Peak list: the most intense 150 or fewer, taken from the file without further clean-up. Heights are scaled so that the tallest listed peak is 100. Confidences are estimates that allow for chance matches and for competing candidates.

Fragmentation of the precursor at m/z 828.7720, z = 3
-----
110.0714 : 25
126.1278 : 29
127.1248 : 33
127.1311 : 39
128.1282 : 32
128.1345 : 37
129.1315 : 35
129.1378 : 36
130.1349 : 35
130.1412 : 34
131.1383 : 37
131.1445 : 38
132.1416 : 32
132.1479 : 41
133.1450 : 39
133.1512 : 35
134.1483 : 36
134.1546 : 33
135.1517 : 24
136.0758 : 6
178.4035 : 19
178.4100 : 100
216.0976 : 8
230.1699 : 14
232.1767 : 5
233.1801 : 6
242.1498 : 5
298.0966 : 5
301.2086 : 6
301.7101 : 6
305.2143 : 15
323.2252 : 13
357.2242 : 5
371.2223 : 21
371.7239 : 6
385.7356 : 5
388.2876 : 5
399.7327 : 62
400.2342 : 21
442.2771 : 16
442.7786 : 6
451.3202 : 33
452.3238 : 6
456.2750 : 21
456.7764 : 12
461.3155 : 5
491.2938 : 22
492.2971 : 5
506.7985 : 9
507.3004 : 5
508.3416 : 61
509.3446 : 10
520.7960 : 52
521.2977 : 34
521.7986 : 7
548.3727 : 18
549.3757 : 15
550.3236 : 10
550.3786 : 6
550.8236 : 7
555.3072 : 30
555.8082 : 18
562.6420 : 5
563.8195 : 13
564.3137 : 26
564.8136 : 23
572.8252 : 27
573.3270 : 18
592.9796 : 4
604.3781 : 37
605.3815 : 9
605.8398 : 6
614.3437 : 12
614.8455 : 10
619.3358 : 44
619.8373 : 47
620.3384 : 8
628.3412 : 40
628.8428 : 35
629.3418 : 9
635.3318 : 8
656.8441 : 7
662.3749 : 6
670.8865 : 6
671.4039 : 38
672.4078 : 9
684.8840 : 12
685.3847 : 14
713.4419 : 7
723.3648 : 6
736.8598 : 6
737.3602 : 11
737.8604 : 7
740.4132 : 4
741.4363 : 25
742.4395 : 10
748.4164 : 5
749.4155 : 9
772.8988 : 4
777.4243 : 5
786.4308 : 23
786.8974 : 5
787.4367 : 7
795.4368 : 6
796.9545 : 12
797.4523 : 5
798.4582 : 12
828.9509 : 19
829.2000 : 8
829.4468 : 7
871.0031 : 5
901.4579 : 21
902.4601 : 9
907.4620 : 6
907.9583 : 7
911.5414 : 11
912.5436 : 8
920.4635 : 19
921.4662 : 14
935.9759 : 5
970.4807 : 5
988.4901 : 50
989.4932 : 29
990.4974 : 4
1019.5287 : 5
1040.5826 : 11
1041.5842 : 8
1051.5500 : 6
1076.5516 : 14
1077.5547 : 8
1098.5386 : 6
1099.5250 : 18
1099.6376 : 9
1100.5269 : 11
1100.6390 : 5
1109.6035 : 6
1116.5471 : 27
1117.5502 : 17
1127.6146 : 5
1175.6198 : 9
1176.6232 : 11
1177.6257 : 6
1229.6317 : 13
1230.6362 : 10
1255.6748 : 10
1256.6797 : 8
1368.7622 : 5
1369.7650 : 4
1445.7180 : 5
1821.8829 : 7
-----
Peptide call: [+304.2071]-WLHGLESQIQSDDYGK[+304.2071] - very high, 99%
Precursor mass error: -0.0 ppm | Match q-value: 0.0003 | Protein: Spectrin beta chain, non-erythrocytic 1 (SPTBN1, Q01082) | Protein positions: 1395-1410 | Taxon: Homo sapiens | Precursor neutral mass: 2483.294 Da
Interpreted peaks:
110.0714: Imm-H
126.1278: reporter
127.1248: reporter
127.1311: reporter
128.1282: reporter
128.1345: reporter
129.1315: reporter
129.1378: reporter
130.1349: reporter
130.1412: reporter
131.1383: reporter
131.1445: reporter
132.1416: reporter
132.1479: reporter
133.1450: reporter
133.1512: reporter
134.1483: reporter
134.1546: reporter
135.1517: reporter
136.0758: Imm-Y
216.0976: int(SQ)
242.1498: int(QI)
305.2143: intact tag
371.2223: b3++
371.7239: b3++ iso1
399.7327: b4++
400.2342: b4++ iso1
451.3202: y1
452.3238: y1 iso1
456.2750: b5++
456.7764: b5++ iso1
491.2938: b1
492.2971: b1 iso1
508.3416: y2
509.3446: y2 iso1
520.7960: b6++
521.2977: b6++ iso1
521.7986: b6++ iso2
555.3072: b7-H2O++
555.8082: b7-H2O++ iso1
564.3137: b7++
564.8136: b7++ iso1
604.3781: b2
605.3815: b2 iso1
619.3358: b8-H2O++
619.8373: b8-H2O++ iso1
620.3384: b8-H2O++ iso2
628.3412: b8++
628.8428: b8++ iso1
629.3418: b8++ iso2
671.4039: y3
672.4078: y3 iso1
684.8840: b9++
685.3847: b9++ iso1
713.4419: a3
741.4363: b3
742.4395: b3 iso1
786.4308: y4
787.4367: y4 iso1
798.4582: b4
901.4579: y5
902.4601: y5 iso1
907.4620: b13++
907.9583: b13++ iso1
911.5414: b5
912.5436: b5 iso1
970.4807: y6-H2O
988.4901: y6
989.4932: y6 iso1
990.4974: y6 iso2
1040.5826: b6
1041.5842: b6 iso1
1098.5386: y7-H2O
1099.5250: y7-NH3
1100.5269: y7-NH3 iso1
1109.6035: b7-H2O
1116.5471: y7
1117.5502: y7 iso1
1127.6146: b7
1229.6317: y8
1230.6362: y8 iso1
1255.6748: b8
1256.6797: b8 iso1
1368.7622: b9
1369.7650: b9 iso1

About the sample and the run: Source organism: Homo sapiens. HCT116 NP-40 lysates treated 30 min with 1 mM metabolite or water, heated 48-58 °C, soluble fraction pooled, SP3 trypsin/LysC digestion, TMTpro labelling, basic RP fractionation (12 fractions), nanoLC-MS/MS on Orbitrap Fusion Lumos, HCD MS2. The sample: strain: HCT116; material: cell lysate; extract: soluble fraction after 48-58 °C heat gradient; multiplexed treatments: water control, O-acetyl-ADP-ribose, ADP-ribose, nicotinamide, NAD, AMP (1 mM each). The digesting enzyme was trypsin. The measurements used Orbitrap Fusion Lumos as the mass spectrometer and HCD for fragmentation.